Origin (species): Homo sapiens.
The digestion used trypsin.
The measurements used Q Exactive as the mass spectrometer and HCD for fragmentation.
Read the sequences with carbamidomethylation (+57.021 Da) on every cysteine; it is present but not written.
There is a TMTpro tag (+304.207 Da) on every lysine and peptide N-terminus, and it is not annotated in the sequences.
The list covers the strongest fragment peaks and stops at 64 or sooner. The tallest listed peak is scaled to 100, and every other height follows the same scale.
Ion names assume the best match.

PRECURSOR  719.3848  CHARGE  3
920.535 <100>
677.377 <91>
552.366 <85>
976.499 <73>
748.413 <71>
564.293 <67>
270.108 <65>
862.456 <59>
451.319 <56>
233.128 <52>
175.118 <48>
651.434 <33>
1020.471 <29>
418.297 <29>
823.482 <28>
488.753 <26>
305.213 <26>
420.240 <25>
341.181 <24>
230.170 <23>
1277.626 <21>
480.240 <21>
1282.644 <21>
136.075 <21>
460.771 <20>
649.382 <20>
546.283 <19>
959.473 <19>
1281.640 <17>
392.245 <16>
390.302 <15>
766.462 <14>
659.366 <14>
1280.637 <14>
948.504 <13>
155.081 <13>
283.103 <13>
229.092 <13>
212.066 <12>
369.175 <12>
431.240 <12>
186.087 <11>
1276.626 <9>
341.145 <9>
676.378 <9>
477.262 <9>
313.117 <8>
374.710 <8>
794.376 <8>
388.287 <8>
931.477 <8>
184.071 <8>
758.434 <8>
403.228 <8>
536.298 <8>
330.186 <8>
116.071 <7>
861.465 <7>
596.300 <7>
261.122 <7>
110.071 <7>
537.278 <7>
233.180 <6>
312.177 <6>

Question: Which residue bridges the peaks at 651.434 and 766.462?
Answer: The residue matching the gap of 115.028 is aspartate (D), residue mass 115.027.

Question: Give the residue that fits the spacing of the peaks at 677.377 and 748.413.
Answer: A residue mass of 71.037, that of alanine (A), matches the observed gap of 71.036.

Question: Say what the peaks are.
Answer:
* 136.075 = imm Y
* 155.081 = int PG
* 186.087 = int AN
* 229.092 = int NN
* 233.128 = int PY-CO
* 261.122 = int PY
* 270.108 = int PGD
* 305.213 = intact tag
* 369.175 = int PGDV
* 392.245 = a1+
* 420.240 = b1+
* 451.319 = y1+
* 460.771 = y6++
* 477.262 = b2+
* 536.298 = a3+
* 546.283 = b3-H2O+
* 552.366 = y2+
* 564.293 = b3+
* 649.382 = a4+
* 651.434 = y3+
* 659.366 = b4-H2O+
* 677.377 = b4+
* 748.413 = b5+
* 766.462 = y4+
* 823.482 = y5+
* 862.456 = b6+
* 920.535 = y6+
* 948.504 = a7+
* 959.473 = b7-NH3+
* 976.499 = b7+

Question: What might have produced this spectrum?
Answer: DGSLANNPYPGDVTK
Confidence: confident, 99%